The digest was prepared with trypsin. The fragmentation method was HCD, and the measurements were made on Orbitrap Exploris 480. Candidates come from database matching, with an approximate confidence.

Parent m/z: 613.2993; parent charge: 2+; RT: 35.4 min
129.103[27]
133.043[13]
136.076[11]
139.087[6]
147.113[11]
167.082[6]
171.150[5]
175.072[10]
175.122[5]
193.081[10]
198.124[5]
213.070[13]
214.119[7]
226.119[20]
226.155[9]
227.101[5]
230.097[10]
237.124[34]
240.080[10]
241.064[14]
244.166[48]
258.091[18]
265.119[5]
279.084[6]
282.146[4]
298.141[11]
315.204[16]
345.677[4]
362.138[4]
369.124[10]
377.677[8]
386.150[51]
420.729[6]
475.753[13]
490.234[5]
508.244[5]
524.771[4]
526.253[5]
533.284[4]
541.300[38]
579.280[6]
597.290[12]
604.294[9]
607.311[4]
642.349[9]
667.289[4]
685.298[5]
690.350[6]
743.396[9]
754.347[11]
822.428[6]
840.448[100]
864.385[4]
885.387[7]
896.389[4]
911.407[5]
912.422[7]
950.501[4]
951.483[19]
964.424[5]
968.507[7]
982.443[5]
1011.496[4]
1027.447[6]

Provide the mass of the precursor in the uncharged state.
The neutral mass is 1224.584 Da, from (m/z − 1.00728) × 2.

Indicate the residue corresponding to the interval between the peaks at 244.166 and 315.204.
The separation is 71.038, consistent with alanine (A) at residue mass 71.037.

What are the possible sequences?
- C(+57.02)PQPTTPEAPK, probability 0.99

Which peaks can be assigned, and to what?
y1-H2O 129.103
a1 133.043
y1 147.113
int(PQ-CO) 198.124
int(PQ) 226.119
y2-H2O 226.155
a2 230.097
b2-H2O 240.080
y2 244.166
b2 258.091
int(PEA) 298.141
y3 315.204
b3-NH3 369.124
b3 386.150
y8^2 420.729
y9-H2O^2 475.753
y10-NH3^2 524.771
int(PTTPE) 526.253
y10^2 533.284
y5 541.300
int(PTTPEA) 597.290
precursor-H2O^2 604.294
y6 642.349
b6-H2O 667.289
b6 685.298
y7 743.396
y8 840.448
y9-H2O 950.501
y9-NH3 951.483
b9-H2O 964.424
y9 968.507

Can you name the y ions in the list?
y1, y2, y3, y5, y6, y7, y8, y9 and y10.

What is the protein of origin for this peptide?
ZP domain-containing protein (A0A8R2R2X4), residues 678 to 688 (shared; other genes: 9).

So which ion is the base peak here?
What appears at m/z 840.448 is y8, namely the last 8 residues (PTTPEAPK), charge 1+.

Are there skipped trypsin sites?
Missed sites: 0.